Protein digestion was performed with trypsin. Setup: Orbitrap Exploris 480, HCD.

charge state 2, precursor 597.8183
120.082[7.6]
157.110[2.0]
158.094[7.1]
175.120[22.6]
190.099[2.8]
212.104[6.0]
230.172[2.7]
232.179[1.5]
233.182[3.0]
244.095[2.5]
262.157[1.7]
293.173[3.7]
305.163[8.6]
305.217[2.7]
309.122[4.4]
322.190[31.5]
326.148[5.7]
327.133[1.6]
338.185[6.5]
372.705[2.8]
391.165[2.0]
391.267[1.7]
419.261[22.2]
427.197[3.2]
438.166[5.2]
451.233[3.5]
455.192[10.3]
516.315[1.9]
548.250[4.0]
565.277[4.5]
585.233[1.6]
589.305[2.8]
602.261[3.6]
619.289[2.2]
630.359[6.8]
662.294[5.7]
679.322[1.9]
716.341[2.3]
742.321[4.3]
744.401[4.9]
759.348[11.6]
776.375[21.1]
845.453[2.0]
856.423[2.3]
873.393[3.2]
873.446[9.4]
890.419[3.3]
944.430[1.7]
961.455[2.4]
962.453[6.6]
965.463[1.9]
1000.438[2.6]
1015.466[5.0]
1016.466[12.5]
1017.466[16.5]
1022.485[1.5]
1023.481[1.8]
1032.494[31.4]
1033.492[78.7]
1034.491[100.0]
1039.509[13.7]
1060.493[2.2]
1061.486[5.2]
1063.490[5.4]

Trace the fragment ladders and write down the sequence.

At charge 2+, a precursor m/z of 597.8183 gives a neutral mass of 1193.622 Da.

y ladder, read from the C-terminal end, beginning with water plus a proton (19.018):
y1 175.120: +156.102 = R
y2 322.190: +147.070 = F
y3 451.233: +129.043 = E
y4 565.277: +114.044 = N
y5 679.322: +114.045 = N
y6 776.375: +97.053 = P
From the last y ion to the intact peptide (MH+): 418.25 = N with the terminal +304.21

Stepping through the b ions from the N-terminus, beginning from a proton (1.007):
b1 419.261: +418.254 = N with the terminal +304.21
b2 516.315: +97.054 = P
b3 630.359: +114.044 = N
b4 744.401: +114.042 = N
b5 873.446: +129.045 = E
Delta (MH+ - H2O - last b): 303.17 = a gap that fits F + R (order open)

The matched sequence, [+304.2071]-NPNNEFR, has a theoretical mass of 1193.611 Da.

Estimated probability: 99%
Fragment matches:
175.120 → y1
322.190 → y2
451.233 → y3
565.277 → y4
679.322 → y5
776.375 → y6
419.261 → b1
516.315 → b2
630.359 → b3
744.401 → b4
873.446 → b5
157.110 → y1-H2O
158.094 → y1-NH3
305.163 → y2-NH3
548.250 → y4-NH3
662.294 → y5-NH3
759.348 → y6-NH3
856.423 → b5-NH3
391.267 → a1
845.453 → a5
589.305 → parent-NH3^2
326.148 → internal PNN
391.165 → internal NEF
455.192 → internal PNNE
602.261 → internal PNNEF
120.082 → F immonium
305.217 → cleaved tag